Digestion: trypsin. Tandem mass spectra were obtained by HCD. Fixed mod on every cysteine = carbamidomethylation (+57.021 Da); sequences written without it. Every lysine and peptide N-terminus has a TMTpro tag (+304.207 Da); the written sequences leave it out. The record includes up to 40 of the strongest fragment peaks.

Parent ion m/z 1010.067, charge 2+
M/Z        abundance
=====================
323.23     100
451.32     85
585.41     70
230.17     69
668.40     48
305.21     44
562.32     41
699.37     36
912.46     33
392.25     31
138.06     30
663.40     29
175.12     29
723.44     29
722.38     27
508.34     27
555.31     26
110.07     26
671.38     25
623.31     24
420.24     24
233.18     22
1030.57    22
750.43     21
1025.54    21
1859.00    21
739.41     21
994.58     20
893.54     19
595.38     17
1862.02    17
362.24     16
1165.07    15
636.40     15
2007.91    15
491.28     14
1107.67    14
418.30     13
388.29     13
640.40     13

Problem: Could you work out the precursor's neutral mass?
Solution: (m/z − 1.00728) × 2 = 2018.119 Da.

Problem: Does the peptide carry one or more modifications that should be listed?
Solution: Yes. To be listed: oxidation to kynurenine on W5.

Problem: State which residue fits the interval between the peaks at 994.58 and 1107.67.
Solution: Between the peaks lies a gap of 113.09, matching leucine or isoleucine (L/I), for which the residue mass is 113.08.

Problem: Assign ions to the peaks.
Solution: 451.32 (y1), 508.34 (y2), 636.40 (y4), 723.44 (y5), 893.54 (y7), 994.58 (y8), 1107.67 (y9), 362.24 (b1), 623.31 (b3), 722.38 (b4), 912.46 (b5), 1025.54 (b6), 305.21 (tag ion)

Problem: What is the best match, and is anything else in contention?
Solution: GCTVW(kyn)LTGLSGAGK
Match confidence: probable

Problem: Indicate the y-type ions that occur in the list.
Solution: y1, y2, y4, y5, y7, y8 and y9.

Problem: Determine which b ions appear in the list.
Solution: b1, b3, b4, b5 and b6.